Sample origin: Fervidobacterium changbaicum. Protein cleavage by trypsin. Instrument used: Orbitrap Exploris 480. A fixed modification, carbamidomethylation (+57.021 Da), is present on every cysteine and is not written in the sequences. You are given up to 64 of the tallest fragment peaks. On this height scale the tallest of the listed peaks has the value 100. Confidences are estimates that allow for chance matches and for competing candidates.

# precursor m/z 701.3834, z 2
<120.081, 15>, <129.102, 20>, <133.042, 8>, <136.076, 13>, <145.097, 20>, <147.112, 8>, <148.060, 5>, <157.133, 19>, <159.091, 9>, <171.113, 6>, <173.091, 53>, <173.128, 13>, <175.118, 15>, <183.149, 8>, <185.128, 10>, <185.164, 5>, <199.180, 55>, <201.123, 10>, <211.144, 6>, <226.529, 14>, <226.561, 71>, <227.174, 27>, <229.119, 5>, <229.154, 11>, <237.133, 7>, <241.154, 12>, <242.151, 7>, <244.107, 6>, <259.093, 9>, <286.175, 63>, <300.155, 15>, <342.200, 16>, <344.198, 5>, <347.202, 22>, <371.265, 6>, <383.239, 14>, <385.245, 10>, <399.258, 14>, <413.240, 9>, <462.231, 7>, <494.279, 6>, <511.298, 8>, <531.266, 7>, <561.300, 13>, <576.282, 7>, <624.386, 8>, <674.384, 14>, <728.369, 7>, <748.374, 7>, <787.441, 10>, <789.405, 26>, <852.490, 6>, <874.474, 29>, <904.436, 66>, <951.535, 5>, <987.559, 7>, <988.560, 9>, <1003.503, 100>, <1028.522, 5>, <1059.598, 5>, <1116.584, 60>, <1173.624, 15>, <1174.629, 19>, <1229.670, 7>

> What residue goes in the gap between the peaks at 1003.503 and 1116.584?
The residue matching the gap of 113.081 is leucine or isoleucine (L/I), residue mass 113.084.

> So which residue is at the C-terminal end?
Arginine (R).

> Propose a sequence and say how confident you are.
TAIIVDDIVDTAR, probability 0.99

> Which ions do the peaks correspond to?
145.097	a(2)
157.133	internal AI-CO
173.091	b(2)
175.118	y(1)
185.128	internal AI
199.180	internal II-CO
201.123	internal DI-CO
227.174	internal II
229.119	internal DI
286.175	b(3)
347.202	y(3)
371.265	a(4)
399.258	b(4)
462.231	y(4)
561.300	y(5)
674.384	y(6)
728.369	b(7)
789.405	y(7)
904.436	y(8)
1003.503	y(9)
1116.584	y(10)
1229.670	y(11)

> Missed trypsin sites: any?
There are none.

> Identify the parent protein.
Ribose-phosphate pyrophosphokinase (prs, A0ABX5QQ29), residues 219 to 231.

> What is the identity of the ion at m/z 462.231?
The peak at m/z 462.231 belongs to y(4), i.e. the last 4 residues (DTAR), charge 1+.

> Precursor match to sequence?
The m/z should be 701.3828 in theory, so the error is +0.8 ppm.